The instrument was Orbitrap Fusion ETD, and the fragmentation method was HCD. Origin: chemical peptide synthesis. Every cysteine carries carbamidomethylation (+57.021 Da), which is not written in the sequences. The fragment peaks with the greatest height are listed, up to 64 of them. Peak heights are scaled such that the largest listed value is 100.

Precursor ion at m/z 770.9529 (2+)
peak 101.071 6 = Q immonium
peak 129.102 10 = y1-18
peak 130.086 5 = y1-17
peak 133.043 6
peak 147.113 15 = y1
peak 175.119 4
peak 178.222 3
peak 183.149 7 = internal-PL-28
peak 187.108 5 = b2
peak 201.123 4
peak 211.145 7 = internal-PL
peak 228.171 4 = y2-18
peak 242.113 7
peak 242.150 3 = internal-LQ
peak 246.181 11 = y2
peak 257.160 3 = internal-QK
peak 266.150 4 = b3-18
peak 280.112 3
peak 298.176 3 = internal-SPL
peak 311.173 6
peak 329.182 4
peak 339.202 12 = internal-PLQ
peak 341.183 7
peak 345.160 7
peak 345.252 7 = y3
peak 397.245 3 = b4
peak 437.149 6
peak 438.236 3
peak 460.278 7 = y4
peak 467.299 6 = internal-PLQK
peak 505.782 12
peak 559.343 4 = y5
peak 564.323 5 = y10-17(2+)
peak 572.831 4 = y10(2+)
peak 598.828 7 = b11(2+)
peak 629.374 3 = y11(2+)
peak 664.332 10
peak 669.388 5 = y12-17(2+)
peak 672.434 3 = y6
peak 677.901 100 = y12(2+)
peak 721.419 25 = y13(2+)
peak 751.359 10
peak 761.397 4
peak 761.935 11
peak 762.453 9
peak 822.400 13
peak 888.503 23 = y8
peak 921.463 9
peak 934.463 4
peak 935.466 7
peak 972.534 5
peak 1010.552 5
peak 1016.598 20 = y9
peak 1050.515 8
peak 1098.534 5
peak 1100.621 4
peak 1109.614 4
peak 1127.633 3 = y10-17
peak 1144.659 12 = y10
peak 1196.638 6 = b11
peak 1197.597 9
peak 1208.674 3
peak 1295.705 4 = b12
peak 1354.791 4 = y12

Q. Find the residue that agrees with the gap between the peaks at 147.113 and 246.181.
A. The match is valine (V): gap 99.068, residue mass 99.068.

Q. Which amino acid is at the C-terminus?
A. The residue is lysine (K).

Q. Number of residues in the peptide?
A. Residue count: 14.

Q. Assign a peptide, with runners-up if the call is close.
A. VSPLQKSEIVDVVK (confidence 99%)

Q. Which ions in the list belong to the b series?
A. b2, b4, b11 and b12.

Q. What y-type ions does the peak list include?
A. y1, y2, y3, y4, y5, y6, y8, y9, y10, y11, y12 and y13.

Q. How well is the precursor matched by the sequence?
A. The calculated m/z is 770.9509, so the error is +2.6 ppm.